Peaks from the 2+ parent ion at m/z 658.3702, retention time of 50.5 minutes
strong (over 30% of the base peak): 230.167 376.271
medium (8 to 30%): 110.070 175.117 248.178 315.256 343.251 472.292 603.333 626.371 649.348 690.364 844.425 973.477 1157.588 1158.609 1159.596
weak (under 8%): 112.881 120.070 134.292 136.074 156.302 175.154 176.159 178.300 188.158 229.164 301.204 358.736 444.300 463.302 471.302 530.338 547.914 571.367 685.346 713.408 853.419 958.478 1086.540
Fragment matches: {"y1 +K(+229.16)": 376.271, "y2 +S": 463.302, "y3 +Y": 626.371, "y5 +MS": 844.425, "y6 +E": 973.477, "b1 +(+229.16)-L": 343.251, "b2 +E": 472.292, "b3 +M": 603.333, "b4 +S": 690.364, "b5 +Y": 853.419, "a1": 315.256, "a2": 444.300, "immonium Y": 136.074, "tag ion": 230.167}
What it could be: {"(+229.16)-LEMSYSK(+229.16)": "99%"}
Modifications: a TMT 6/10/11-plex tag on the N-terminus and a TMT 6/10/11-plex tag on K7
Precursor error: -0.1 ppm
Share of listed intensity explained: 57%
Bond coverage: 6 of 6
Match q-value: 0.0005
Observed mass: 1314.726 Da

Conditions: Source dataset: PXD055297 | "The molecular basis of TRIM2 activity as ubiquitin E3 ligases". Organisms in this study: Homo sapiens and Mus musculus. Proteolytic enzyme: trypsin. Spectra were acquired by HCD fragmentation.